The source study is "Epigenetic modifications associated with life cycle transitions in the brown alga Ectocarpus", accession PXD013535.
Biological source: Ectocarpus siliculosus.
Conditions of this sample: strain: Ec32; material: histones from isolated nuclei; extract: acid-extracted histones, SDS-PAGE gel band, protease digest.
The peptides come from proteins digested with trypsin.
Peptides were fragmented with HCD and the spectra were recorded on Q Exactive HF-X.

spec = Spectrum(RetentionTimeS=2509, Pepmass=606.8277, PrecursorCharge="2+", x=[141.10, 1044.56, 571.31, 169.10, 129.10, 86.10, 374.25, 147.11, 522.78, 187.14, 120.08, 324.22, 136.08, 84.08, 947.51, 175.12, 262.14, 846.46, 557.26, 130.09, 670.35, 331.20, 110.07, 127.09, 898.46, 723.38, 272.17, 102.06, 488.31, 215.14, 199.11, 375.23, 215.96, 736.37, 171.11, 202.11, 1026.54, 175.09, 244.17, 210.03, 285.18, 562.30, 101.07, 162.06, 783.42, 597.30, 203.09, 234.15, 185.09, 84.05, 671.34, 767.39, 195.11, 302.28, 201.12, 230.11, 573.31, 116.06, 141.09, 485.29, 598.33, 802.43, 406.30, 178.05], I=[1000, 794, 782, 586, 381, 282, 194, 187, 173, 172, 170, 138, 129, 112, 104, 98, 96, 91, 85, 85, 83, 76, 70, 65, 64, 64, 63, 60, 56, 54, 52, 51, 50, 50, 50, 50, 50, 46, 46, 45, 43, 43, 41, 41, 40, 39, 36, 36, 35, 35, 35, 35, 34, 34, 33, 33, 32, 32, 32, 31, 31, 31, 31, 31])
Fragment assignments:
147.11: y1
262.14: y2
375.23: y3
488.31: y4
846.46: y7
947.51: y8
1044.56: y9
522.78: y9^2+
571.31: y10^2+
169.10: b2
129.10: y1-H2O
130.09: y1-NH3
1026.54: y9-H2O
562.30: y10-H2O^2+
141.10: a2
171.11: internal PT-CO
195.11: internal PP
199.11: internal PT
230.11: internal TQ
557.26: internal PTTQE
84.05: immonium E-H2O
84.08: immonium K-NH3
86.10: immonium L/I
101.07: immonium Q
102.06: immonium E
Proposed sequence: APPTTQEILDK
Confidence in the match: confident, 99%
Matched intensity: 69%
Backbone bonds with an ion: 8 of 10
Species: Ectocarpus siliculosus
Precursor neutral mass: 1211.641 Da